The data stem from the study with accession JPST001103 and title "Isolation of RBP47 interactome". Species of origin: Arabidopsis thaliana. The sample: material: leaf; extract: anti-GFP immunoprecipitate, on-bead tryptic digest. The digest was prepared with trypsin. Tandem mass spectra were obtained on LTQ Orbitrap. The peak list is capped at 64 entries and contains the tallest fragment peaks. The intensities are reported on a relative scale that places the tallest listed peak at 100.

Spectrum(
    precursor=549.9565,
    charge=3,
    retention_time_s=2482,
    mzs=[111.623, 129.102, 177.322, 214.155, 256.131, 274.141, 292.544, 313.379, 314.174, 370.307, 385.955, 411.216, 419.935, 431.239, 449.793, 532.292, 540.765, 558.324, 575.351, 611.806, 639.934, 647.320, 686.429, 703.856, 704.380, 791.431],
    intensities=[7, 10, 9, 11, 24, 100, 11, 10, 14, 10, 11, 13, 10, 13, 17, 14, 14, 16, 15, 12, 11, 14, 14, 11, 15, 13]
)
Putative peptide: QILANDTTSESGGVKK - high
Share of listed intensity explained: 28% | Cleavages seen: 6 of 15
Fragment ions:
y1-18: 129.102
a2: 214.155
y6-17: 558.324
y6: 575.351
y12^2: 611.806
y13^2: 647.320
y14^2: 703.856
y7: 704.380
y8: 791.431